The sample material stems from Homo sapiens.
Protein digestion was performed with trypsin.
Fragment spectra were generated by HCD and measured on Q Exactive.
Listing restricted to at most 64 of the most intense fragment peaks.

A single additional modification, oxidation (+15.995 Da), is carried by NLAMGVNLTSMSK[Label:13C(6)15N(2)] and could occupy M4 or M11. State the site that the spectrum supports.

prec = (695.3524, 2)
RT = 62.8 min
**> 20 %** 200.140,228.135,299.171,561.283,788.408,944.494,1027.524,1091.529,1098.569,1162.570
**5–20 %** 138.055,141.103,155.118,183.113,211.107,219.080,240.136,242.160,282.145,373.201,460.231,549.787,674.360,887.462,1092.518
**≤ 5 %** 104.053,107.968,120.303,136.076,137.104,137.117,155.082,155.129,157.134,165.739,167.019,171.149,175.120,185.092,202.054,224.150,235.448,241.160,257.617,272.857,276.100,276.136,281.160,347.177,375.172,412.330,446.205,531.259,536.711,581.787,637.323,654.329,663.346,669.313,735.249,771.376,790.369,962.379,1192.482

Result: site M4, NLAM[Oxidation]GVNLTSMSK[Label:13C(6)15N(2)]. Fits M4, not M11: y_5 at 561.283, y_7 at 788.408 and y_9 at 944.494.

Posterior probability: 99%
Ion assignments: 104.05 -> immonium M; 137.12 -> y_1-H2O; 155.13 -> y_1; 200.14 -> a_2; 211.11 -> b_2-NH3; 219.08 -> int. AM[Oxidation]; 224.15 -> y_2-H2O; 228.14 -> b_2; 242.16 -> y_2; 276.10 -> int. AM[Oxidation]G; 281.16 -> b_3-H2O; 282.15 -> b_3-NH3; 299.17 -> b_3; 373.20 -> y_3; 375.17 -> int. AM[Oxidation]GV; 446.21 -> b_4; 460.23 -> y_4; 549.79 -> y_11-CH4SO++; 561.28 -> y_5; 581.79 -> y_11++; 674.36 -> y_6; 771.38 -> y_7-NH3; 788.41 -> y_7; 887.46 -> y_8; 944.49 -> y_9; 1091.53 -> y_10; 1098.57 -> y_11-CH4SO; 1162.57 -> y_11